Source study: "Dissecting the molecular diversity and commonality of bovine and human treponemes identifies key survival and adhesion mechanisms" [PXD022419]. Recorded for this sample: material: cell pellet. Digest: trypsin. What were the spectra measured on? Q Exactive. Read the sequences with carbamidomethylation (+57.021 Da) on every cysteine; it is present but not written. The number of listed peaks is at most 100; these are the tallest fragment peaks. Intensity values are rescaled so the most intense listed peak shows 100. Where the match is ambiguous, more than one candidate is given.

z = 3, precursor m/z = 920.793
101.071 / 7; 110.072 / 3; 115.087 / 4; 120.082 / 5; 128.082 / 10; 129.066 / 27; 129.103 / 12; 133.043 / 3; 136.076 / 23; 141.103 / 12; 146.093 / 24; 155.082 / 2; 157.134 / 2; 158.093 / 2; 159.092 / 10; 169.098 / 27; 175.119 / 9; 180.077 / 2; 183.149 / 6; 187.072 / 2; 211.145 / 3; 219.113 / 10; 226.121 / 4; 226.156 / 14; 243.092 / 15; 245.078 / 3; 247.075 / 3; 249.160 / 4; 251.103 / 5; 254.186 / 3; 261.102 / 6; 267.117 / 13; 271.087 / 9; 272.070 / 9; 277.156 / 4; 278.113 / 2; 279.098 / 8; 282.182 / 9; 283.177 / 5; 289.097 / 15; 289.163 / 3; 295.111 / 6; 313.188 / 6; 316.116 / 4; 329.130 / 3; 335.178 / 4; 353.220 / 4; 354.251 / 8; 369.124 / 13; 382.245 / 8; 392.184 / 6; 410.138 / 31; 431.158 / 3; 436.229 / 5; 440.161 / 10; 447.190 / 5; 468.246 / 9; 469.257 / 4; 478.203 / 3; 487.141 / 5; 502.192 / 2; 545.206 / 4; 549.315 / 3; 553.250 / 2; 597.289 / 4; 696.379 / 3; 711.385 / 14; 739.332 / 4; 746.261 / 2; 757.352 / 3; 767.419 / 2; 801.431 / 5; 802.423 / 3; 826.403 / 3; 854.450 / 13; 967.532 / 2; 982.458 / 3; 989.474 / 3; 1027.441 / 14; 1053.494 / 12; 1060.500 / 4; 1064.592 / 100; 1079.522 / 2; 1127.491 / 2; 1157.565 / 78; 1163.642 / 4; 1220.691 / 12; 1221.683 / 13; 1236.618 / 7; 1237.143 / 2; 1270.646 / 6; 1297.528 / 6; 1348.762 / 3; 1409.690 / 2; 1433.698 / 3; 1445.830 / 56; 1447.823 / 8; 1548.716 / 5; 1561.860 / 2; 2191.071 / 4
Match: QCPAIADEWEDPKGVPISAFLFGGR, 99%
Mods: only the fixed ones
Formula: C125H186N32O37S
Matched intensity: 42%
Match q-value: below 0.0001
Order not fixed by the main ion series: Q1-C2, P3-I5, A6-D11
Identified fragments: a1 (101.071) | imm. F (120.082) | imm. C(cam) (133.043) | y1-17 (158.093) | imm. W (159.092) | y1 (175.119) | a2 (261.102) | b2-18 (271.087) | b2-17 (272.070) | int. PAI (282.182) | int. PKG (283.177) | b2 (289.097) | y3 (289.163) | int. ADE (316.116) | int. CPA (329.130) | int. PAIA (353.220) | b3-17 (369.124) | int. PKGV (382.245) | int. DEW (431.158) | y4 (436.229) | b4-17 (440.161) | int. PAIAD (468.246) | int. ADEW (502.192) | y5 (549.315) | b5-17 (553.250) | int. PAIADE (597.289) | y6 (696.379) | y7 (767.419) | y8 (854.450) | y9 (967.532) | y10 (1064.592) | y11 (1163.642) | y12 (1220.691) | b22(2+) (1236.618) | b11-18 (1297.528) | y13 (1348.762) | y14 (1445.830) | y20 (2191.071)